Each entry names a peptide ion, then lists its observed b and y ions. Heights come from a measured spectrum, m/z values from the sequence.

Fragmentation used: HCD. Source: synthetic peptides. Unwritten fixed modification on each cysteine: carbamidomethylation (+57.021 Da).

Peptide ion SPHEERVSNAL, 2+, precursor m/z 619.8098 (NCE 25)
185.092 / 10 (b2)
322.151 / 20 (b3)
518.744 / 40 (b9^2)
527.767 / 1000 (y9^2)
554.263 / 80 (b10^2)
576.294 / 40 (y10^2)
788.426 / 30 (y7)
917.469 / 50 (y8)
1054.528 / 30 (y9)

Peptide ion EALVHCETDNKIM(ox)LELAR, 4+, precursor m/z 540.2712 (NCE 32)
175.119 / 110 (y1)
201.087 / 30 (b2)
246.156 / 70 (y2)
359.240 / 230 (y3)
431.247 / 20 (y7^2)
488.283 / 160 (y4)
495.294 / 90 (y8^2)
552.316 / 180 (y9^2)
582.615 / 320 (y14^3)
601.367 / 160 (y5)
609.829 / 160 (y10^2)
615.638 / 150 (y15^3)
653.333 / 1000 (y16^3)
660.353 / 150 (y11^2)
677.012 / 30 (y17^3)
724.874 / 40 (y12^2)
748.402 / 190 (y6)
804.890 / 200 (y13^2)
861.486 / 140 (y7)
873.419 / 20 (y14^2)

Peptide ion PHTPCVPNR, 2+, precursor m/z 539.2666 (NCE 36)
175.119 / 330 (y1)
235.119 / 1000 (b2)
336.167 / 70 (b3)
371.687 / 20 (y6^2)
386.215 / 90 (y3)
485.283 / 40 (y4)
490.740 / 10 (y8^2)
645.314 / 70 (y5)
742.366 / 750 (y6)
843.414 / 370 (y7)
980.473 / 40 (y8)